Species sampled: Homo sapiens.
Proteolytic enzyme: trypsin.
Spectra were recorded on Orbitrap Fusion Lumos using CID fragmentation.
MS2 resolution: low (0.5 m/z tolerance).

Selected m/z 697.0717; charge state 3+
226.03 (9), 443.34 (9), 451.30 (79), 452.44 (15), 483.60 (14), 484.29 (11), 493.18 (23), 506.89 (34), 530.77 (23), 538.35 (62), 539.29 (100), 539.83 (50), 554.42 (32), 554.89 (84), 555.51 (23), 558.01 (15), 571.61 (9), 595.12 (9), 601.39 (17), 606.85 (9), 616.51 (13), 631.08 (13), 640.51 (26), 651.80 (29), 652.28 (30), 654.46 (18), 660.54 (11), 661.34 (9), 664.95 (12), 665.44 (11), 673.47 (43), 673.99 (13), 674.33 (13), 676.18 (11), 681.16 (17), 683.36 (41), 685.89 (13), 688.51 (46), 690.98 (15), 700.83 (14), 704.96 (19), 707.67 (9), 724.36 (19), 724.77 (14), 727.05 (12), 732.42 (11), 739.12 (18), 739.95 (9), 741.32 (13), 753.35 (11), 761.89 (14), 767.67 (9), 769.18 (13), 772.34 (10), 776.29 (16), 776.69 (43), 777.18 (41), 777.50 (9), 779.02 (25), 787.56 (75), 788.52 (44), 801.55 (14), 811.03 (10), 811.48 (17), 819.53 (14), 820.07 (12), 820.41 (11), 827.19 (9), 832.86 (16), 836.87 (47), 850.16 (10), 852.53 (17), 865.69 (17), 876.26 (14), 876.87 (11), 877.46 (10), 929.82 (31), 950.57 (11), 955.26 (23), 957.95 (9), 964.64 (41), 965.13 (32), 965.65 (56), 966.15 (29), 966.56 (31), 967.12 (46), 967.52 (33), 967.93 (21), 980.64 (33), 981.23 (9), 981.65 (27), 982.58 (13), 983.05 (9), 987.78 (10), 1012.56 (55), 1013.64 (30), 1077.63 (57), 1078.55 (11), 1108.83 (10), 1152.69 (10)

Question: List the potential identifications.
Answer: [TMTpro]-VAVVNPQPQQWSK[TMTpro]
Reliability: 99%
Could also be: n/a

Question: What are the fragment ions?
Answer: 451.30 -> y1, 452.44 -> y1 isotope, 506.89 -> b7(2+), 538.35 -> y2, 539.29 -> y6(2+), 651.80 -> y8(2+), 673.47 -> b4, 683.36 -> b10(2+), 724.36 -> y3, 776.69 -> b11(2+), 787.56 -> b5, 788.52 -> b5 isotope, 820.07 -> b12(2+), 852.53 -> y4, 980.64 -> y5, 1012.56 -> b7, 1013.64 -> b7 isotope, 1077.63 -> y6, 1078.55 -> y6 isotope

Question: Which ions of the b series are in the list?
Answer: b4, b5, b7, b10, b11 and b12.

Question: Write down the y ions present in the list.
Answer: y1, y2, y3, y4, y5, y6 and y8.

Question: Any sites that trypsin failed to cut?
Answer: Zero missed sites.

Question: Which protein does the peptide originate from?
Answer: Ras-associated and pleckstrin homology domains-containing protein 1 (RAPH1, Q70E73), residues 1101 to 1113.